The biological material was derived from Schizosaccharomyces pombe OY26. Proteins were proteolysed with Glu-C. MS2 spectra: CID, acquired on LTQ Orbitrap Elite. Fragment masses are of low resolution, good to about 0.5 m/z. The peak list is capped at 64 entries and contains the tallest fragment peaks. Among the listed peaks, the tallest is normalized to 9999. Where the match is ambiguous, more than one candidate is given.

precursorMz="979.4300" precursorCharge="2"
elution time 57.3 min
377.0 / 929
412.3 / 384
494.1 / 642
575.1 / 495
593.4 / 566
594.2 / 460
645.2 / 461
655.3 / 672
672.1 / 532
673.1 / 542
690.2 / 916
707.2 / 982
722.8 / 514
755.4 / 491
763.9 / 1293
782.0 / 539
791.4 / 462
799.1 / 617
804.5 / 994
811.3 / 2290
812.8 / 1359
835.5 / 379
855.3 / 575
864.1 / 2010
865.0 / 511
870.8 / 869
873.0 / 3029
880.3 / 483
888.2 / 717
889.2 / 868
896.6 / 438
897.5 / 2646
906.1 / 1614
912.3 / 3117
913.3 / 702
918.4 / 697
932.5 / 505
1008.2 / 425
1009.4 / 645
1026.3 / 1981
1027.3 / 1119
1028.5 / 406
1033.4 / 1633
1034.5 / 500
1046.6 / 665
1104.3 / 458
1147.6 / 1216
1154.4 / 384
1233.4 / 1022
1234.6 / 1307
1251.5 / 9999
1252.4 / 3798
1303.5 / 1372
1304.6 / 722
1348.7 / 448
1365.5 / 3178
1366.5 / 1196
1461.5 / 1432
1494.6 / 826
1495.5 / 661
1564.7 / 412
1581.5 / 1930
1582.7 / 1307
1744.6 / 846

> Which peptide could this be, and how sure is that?
NVYSENPQNTRGTYDAE (secure)

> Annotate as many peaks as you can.
mz,ion
1251.5,y11
1252.4,y11 13C
1365.5,y12
912.3,y8
873.0,y15^2
811.3,y7
1026.3,y9
1581.5,y14
1461.5,b13
1303.5,b11
812.8,b14^2
1582.7,y14 13C
1147.6,b10
1366.5,y12 13C
1027.3,y9 13C
1233.4,y11-H2O
707.2,b6
377.0,b3
690.2,b6-NH3
870.8,b15^2
1744.6,y15
1494.6,y13
1304.6,b11 13C
913.3,y8 13C
655.3,y6
1495.5,y13 13C
1009.4,y9-NH3
593.4,b5
575.1,b5-H2O
791.4,y14^2
1564.7,y14-NH3
1154.4,y10

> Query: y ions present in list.
y6, y7, y8, y9, y10, y11, y12, y13, y14 and y15.